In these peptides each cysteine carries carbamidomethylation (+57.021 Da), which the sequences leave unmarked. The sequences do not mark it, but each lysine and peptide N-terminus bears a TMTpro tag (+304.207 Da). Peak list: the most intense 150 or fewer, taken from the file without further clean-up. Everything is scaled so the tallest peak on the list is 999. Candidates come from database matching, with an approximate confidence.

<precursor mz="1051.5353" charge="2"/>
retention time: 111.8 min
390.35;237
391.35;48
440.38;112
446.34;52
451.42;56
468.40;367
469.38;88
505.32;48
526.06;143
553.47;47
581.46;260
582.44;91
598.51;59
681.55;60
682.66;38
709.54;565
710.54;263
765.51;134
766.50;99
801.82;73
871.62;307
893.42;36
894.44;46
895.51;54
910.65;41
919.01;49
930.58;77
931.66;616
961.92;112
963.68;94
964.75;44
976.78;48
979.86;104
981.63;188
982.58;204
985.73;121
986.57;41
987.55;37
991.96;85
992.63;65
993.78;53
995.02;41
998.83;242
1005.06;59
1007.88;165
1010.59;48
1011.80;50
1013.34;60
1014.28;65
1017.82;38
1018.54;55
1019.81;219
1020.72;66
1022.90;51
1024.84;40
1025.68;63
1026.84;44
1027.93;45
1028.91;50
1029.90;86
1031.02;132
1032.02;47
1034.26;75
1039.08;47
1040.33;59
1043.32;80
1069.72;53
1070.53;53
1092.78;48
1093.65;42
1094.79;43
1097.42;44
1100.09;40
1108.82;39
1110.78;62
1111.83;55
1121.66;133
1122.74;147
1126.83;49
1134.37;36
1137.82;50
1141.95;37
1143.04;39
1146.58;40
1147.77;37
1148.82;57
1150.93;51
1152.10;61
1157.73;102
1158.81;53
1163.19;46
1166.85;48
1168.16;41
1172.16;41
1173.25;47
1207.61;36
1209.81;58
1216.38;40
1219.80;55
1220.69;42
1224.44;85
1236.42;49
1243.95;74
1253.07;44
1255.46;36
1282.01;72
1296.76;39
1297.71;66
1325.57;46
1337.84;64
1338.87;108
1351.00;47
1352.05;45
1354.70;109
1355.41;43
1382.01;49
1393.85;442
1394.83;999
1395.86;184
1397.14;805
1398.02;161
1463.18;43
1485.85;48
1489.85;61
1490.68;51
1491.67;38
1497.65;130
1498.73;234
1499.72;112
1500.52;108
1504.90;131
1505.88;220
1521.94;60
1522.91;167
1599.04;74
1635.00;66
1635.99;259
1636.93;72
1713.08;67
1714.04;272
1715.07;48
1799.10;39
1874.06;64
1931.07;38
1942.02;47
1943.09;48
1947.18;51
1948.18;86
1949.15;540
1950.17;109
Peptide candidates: {"YIQPWESEFIDSQR": "99%"}
Mods: only the fixed ones
Molecular formula: C90[13C]7H141N21[15N]2O29
Monoisotopic mass: 2101.0441 Da
Precursor error: +5.7 ppm
Explained intensity: 21%
Bond coverage: 10 of 13
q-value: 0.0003
Species: Homo sapiens
Neutral mass: 2101.056 Da
Residues the ladder does not order: F9-I10, S12-R14
Matched peaks: [(709.54, "b3"), (1393.85, "y11"), (468.40, "b1"), (710.54, "b3 iso1"), (581.46, "b2"), (390.35, "y3"), (981.63, "y8"), (765.51, "y6"), (1121.66, "b6"), (440.38, "a1"), (582.44, "b2 iso1"), (469.38, "b1 iso1"), (1713.08, "b11"), (992.63, "b5"), (1337.84, "b8"), (681.55, "a3"), (391.35, "y3 iso1"), (505.32, "y4"), (553.47, "a2"), (894.44, "y7"), (1296.76, "y10")]

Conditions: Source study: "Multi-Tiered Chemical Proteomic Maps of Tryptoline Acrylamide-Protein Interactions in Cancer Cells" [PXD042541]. Source organism: Homo sapiens. Sample details: strain: Ramos; material: cells. Digest: trypsin. Peptide fragmentation: CID. Fragment masses are of low resolution, good to about 0.5 m/z.